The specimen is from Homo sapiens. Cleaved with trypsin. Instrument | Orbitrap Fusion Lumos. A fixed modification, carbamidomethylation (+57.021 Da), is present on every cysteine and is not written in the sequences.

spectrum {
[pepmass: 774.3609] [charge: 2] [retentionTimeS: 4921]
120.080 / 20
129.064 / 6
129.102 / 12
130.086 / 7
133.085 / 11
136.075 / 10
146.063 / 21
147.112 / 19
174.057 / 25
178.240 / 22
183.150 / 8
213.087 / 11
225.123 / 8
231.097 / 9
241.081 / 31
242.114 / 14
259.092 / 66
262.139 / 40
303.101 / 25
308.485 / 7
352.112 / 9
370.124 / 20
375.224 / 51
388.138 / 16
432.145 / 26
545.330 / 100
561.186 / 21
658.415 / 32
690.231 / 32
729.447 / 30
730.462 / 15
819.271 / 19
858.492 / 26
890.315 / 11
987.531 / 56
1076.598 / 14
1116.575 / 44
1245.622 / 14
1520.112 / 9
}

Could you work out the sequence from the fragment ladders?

Converting the precursor at m/z 774.3609 (2+) to neutral mass gives 1546.707 Da.

For the y series, read from the C-terminus and start from water plus a proton (19.018):
y1 147.112: +128.094 = K
y2 262.139: +115.027 = D
y3 375.224: +113.085 = L/I
y5 545.330: +170.106 = maybe A + V, or G + L/I; order not shown
y6 658.415: +113.085 = L/I
y7 729.447: +71.032 = A
y8 858.492: +129.045 = E
y9 987.531: +129.039 = E
y10 1116.575: +129.044 = E
y11 1245.622: +129.047 = E
Delta (MH+ - last y): 302.09 = a stretch of undetermined residues

b ions read from the N-terminal end; the starting point is a proton (1.007):
b1 174.057: +173.050 = M with the terminal +42.01
b2 303.101: +129.044 = E
b3 432.145: +129.044 = E
b4 561.186: +129.041 = E
b5 690.231: +129.045 = E
b6 819.271: +129.040 = E
b7 890.315: +71.044 = A

So far the sequence reads [Acetyl]-MEEEEEAL(170.106 Da)LDK, with masses in place of the unread parts. Any L could be I.

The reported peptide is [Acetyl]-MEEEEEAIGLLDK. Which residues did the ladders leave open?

170.106 Da is GL, whose residues add up to 170.106.
Peptide mass: 1546.707 Da (calculated).

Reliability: confident, 99%
Fragment matches: 545.330: y5 | 259.092: internal EE | 987.531: y9 | 375.224: y3 | 1116.575: y10 | 262.139: y2 | 658.415: y6 | 690.231: b5 | 241.081: internal EE-H2O | 729.447: y7 | 432.145: b3 | 858.492: y8 | 174.057: b1 | 303.101: b2 | 561.186: b4 | 146.063: a1 | 370.124: internal EEE-H2O | 819.271: b6 | 147.112: y1 | 388.138: internal EEE | 1245.622: y11 | 129.102: y1-H2O | 890.315: b7 | 231.097: internal EE-CO | 130.086: y1-NH3